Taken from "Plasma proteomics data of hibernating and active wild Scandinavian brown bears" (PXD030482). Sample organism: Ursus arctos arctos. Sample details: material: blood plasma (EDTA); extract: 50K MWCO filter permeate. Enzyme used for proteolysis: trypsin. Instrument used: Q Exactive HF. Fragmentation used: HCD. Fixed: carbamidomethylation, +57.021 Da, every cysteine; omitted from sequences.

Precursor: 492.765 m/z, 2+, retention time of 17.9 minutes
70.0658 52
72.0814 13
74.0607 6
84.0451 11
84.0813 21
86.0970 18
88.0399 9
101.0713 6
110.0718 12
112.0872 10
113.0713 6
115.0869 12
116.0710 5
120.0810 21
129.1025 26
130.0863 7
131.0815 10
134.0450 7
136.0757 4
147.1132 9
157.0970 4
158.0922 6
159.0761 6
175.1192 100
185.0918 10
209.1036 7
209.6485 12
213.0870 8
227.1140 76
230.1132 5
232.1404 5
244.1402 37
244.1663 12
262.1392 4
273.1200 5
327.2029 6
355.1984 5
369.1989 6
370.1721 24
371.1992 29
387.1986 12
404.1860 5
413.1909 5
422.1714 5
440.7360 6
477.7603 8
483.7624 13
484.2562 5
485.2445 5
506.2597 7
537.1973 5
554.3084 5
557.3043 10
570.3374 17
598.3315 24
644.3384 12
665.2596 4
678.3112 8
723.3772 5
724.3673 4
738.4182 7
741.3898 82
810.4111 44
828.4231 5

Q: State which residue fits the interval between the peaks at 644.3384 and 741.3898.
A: Delta = 97.0514; match: proline (P) (residue mass 97.0528).

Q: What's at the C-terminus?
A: Residue: arginine (R).

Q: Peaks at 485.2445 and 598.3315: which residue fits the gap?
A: The interval measures 113.0870 and matches leucine or isoleucine (L/I), residue mass 113.0841.

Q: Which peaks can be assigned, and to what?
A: [(175.1192, "y1 +R"), (387.1986, "y3 +PD"), (557.3043, "y5 +GI"), (644.3384, "y6 +S"), (741.3898, "y7 +P"), (371.1992, "y7^2"), (244.1402, "b2 +SR"), (485.2445, "b5 +PSG"), (598.3315, "b6 +I"), (810.4111, "b8 +PD"), (158.0922, "y1-17"), (273.1200, "y2-17"), (370.1721, "y3-17"), (723.3772, "y7-18"), (724.3673, "y7-17"), (440.7360, "y8-17^2"), (227.1140, "b2-17"), (570.3374, "a6"), (483.7624, "prec-18^2"), (484.2562, "prec-17^2"), (157.0970, "internal PS-28"), (185.0918, "internal PS"), (213.0870, "internal PD"), (355.1984, "internal PSGI"), (70.0658, "imm P"), (86.0970, "imm L/I"), (88.0399, "imm D"), (112.0872, "imm R-17")]

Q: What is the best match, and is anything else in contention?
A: SRPSGIPDR
Assignment confidence: confident, 99%